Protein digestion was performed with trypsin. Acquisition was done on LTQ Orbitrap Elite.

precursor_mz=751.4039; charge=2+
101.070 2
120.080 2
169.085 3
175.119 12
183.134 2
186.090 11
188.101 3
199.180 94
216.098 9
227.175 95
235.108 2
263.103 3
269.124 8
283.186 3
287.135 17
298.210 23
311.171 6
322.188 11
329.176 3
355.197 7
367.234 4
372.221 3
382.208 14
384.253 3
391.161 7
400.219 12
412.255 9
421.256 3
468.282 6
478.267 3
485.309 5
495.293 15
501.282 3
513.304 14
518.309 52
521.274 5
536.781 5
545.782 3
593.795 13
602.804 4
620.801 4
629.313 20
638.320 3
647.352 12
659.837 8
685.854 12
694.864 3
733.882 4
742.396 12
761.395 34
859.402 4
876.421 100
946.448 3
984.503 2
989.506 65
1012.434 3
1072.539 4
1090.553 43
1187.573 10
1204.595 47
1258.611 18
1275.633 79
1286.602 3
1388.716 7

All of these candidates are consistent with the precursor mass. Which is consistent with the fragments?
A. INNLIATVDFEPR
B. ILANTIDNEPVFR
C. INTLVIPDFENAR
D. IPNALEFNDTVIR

B fits best.

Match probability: 99%
Matched peaks: imm. F (120.08), y1 (175.12), a2 (199.18), internal NT (216.10), b2 (227.18), internal ANT-H2O (269.12), internal ANT (287.14), b3 (298.21), y2 (322.19), internal LANT (400.22), b4 (412.26), y3 (421.26), a5 (485.31), b5-H2O (495.29), y4-NH3 (501.28), b5 (513.30), y4 (518.31), y9-H2O++ (536.78), y9++ (545.78), y10-H2O++ (593.80), y10++ (602.80), y11-H2O++ (629.31), y11++ (638.32), y5 (647.35), y12-H2O++ (685.85), y12++ (694.86), precursor-H2O++ (742.40), y6 (761.40), y7-NH3 (859.40), y7 (876.42), b9 (984.50), y8 (989.51), y9-H2O (1072.54), y9 (1090.55), y10-NH3 (1187.57), y10 (1204.60), y11-NH3 (1258.61), y11 (1275.63), y12 (1388.72)